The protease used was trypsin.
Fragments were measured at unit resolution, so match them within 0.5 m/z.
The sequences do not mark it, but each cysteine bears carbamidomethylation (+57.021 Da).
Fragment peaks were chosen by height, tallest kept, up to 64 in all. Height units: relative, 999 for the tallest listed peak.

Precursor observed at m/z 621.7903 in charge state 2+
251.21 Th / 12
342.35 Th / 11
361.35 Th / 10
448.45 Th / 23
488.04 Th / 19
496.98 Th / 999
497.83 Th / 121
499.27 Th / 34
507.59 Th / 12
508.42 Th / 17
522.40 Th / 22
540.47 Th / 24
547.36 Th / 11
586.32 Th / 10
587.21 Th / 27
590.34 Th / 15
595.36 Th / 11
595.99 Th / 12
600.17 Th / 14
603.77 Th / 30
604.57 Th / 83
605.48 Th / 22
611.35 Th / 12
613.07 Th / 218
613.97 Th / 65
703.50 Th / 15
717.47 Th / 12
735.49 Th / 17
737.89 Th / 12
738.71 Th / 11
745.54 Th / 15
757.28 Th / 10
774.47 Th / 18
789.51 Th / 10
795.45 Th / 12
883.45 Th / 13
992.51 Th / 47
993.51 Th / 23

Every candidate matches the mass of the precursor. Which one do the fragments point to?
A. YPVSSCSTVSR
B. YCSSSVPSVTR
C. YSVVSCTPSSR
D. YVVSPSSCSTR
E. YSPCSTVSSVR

Choice E, YSPCSTVSSVR.

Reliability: 99%
Fragment assignments:
- 496.98: y9++
- 540.47: y10++
- 613.07: p-H2O++
- 992.51: y9
- 993.51: y9 13C